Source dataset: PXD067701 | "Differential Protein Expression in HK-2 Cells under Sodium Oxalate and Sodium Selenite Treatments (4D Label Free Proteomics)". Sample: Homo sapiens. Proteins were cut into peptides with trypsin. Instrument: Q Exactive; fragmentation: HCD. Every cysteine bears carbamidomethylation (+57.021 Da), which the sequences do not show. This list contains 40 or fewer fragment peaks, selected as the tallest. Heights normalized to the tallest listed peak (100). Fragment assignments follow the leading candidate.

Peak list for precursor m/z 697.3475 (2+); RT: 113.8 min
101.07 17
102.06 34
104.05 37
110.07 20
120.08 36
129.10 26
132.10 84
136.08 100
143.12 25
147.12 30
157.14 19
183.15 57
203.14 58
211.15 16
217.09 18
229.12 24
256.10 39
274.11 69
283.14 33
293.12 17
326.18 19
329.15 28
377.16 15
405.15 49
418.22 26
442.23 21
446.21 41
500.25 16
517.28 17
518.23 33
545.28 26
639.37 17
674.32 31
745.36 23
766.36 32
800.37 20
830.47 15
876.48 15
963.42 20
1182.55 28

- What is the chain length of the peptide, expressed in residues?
  It contains 13 residues.

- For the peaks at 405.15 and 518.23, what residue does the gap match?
  The gap comes to 113.08. The residue that fits is leucine or isoleucine (L/I), residue mass 113.08.

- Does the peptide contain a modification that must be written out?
  None.

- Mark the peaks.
  immonium Y at 136.08, y1 at 132.10, b3 at 274.11, y2 at 203.14, LP-CO internal at 183.15, b4 at 405.15, PANY internal at 446.21, b3-H2O at 256.10, immonium M at 104.05, immonium E at 102.06, b5 at 518.23, PAN internal at 283.14, PANYV internal at 545.28, VE internal at 229.12, b8 at 800.37, b2 at 217.09, LP internal at 211.15

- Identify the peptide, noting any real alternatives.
  DTGMLPANYVEAI [firm]

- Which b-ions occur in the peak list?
  b2, b3, b4, b5 and b8.

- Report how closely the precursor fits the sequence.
  We calculate m/z 697.3370, so the error is +15.0 ppm.

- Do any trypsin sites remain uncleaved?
  Zero missed sites.